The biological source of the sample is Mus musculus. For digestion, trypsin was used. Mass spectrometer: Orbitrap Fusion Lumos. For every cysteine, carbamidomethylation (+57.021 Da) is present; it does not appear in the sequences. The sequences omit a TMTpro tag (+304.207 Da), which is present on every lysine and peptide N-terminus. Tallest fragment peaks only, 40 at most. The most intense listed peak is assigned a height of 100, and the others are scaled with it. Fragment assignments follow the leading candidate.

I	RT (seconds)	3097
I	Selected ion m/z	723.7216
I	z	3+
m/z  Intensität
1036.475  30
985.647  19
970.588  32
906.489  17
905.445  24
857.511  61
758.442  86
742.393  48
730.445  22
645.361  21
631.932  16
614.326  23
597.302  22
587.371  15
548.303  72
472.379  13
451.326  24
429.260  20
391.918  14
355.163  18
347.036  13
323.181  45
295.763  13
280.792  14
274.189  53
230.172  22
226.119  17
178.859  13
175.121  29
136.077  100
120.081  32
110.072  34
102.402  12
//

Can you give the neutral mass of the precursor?
2168.143 Da, where the mass equals 3 times (m/z − 1.00728).

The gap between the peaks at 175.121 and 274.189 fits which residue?
Observed 99.068, residue mass 99.068, matched to valine (V).

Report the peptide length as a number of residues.
16 residues long.

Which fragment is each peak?
Imm-Y 136.077, y(1) 175.121, internal PQ 226.119, y(2) 274.189, b(2) 548.303, y(5)-NH3 597.302, y(5) 614.326, b(3) 645.361, a(4) 730.445, y(7) 742.393, b(4) 758.442, b(5) 857.511, y(8) 905.445, b(6) 970.588, y(9) 1036.475

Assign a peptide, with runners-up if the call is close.
1) QDPLVLYMYGAPQDVR, high

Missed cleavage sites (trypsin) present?
The peptide contains none.

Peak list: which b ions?
b2, b3, b4, b5 and b6.